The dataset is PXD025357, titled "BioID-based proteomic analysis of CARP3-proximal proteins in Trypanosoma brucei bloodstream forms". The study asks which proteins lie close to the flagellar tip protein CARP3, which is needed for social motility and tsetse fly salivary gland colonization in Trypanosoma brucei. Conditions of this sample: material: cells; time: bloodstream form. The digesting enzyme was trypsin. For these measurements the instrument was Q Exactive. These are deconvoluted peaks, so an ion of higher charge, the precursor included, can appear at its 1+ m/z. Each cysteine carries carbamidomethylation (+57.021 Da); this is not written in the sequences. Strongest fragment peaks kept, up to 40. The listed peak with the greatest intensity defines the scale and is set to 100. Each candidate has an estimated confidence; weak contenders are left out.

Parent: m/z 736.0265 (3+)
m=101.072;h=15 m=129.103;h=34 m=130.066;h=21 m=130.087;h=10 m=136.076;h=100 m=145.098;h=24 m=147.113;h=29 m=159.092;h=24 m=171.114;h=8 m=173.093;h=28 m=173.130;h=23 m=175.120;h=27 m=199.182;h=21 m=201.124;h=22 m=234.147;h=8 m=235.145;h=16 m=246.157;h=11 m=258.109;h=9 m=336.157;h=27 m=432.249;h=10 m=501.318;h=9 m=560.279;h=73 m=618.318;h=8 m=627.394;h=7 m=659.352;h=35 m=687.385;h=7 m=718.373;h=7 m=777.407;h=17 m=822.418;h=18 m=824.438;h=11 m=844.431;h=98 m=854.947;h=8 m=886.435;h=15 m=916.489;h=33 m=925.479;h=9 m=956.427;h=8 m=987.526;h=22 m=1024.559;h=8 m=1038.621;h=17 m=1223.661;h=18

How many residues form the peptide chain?
21 residues long.

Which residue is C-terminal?
It is arginine (R).

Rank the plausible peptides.
TAYVAM[Oxidation]AQMAQVTHADALAAR
Confidence: 0.90
Other candidates: TAYVAMAQM[Oxidation]AQVTHADALAAR (prob. 0.10)
These differ only in where the modification sits.

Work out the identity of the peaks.
Imm-Y (136.076), b2 (173.093), b3 (336.157), y1 (175.120), a2 (145.098), y12 (1223.661), y15++ (777.407), y17++ (886.435), Imm-Q (101.072), y8 (824.438), y2 (246.157), y5 (501.318), int ADA (258.109), y9 (925.479), y10 (1024.559), y7 (687.385)

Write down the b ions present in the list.
b2 and b3.